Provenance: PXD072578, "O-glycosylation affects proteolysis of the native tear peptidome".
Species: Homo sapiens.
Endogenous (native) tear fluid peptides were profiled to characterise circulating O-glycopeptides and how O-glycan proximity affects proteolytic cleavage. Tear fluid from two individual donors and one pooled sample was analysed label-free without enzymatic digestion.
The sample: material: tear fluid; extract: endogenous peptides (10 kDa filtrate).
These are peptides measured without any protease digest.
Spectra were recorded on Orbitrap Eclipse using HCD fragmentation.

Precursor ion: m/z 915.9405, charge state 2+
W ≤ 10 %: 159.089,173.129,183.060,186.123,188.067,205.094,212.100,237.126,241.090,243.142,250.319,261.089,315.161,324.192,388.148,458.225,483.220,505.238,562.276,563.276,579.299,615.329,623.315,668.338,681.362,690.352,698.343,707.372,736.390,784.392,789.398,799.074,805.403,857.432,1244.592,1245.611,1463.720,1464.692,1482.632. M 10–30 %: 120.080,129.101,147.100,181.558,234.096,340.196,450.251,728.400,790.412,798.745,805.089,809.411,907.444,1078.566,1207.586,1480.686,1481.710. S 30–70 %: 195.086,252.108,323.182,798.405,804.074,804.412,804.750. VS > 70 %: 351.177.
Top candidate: HGGVPGGKQFIENGSEFA
Match confidence: strong
Modifications: none
Chemical formula: C81H119N23O26
Calculated mass: 1829.8697 Da
Bonds covered: 7 of 17
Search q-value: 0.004
From protein: Extracellular glycoprotein lacritin (LACRT, Q9GZZ8)
Precursor neutral mass: 1829.866 Da
Fragment matches: 120.080 (imm. F) | 195.086 (b2) | 212.100 (int(PGG)) | 234.096 (b3-H2O) | 237.126 (y2) | 243.142 (int(GGK)) | 252.108 (b3) | 323.182 (a4) | 340.196 (int(PGGK)) | 351.177 (b4) | 562.276 (b7) | 690.352 (b8) | 907.444 (p-NH3++) | 1078.566 (b11) | 1480.686 (y14)